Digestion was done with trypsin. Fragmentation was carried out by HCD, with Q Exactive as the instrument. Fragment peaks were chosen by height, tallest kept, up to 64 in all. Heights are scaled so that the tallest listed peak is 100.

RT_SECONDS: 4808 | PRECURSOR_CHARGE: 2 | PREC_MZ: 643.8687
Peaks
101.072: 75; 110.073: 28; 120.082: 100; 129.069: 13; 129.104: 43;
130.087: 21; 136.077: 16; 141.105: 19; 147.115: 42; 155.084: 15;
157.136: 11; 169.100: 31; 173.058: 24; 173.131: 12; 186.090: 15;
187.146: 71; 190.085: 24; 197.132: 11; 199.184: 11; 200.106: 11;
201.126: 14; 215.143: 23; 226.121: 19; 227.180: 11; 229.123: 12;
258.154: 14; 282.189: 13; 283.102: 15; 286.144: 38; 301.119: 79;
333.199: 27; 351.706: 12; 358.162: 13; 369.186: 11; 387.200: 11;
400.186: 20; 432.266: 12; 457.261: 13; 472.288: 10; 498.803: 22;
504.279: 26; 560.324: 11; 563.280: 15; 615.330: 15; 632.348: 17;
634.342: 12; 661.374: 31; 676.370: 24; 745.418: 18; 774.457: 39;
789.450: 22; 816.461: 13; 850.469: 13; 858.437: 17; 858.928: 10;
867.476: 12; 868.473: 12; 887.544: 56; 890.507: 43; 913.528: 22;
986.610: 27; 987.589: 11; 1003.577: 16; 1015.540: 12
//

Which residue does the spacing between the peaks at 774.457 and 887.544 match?
It works out to 113.087, which fits leucine or isoleucine (L/I) (residue mass 113.084).

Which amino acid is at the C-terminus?
Lysine, written K.

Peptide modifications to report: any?
The answer is no.

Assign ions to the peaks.
y1 = 147.115, y2 = 333.199, y3 = 432.266, y4 = 560.324, y5 = 661.374, y6 = 774.457, y7 = 887.544, y8 = 986.610, b2 = 173.058, b3 = 301.119, b4 = 400.186, y1-H2O = 129.104, y1-NH3 = 130.087, b3-H2O = 283.102, imm(Q) = 101.072

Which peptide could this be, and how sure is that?
  DGQVLLTQVWK	confident

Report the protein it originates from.
FERM, ARHGEF and pleckstrin domain-containing protein 2 (FARP2, O94887), residues 65 to 75.

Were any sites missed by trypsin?
No.

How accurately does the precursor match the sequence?
Compared with the calculated m/z (643.8588), the error amounts to +15.4 ppm.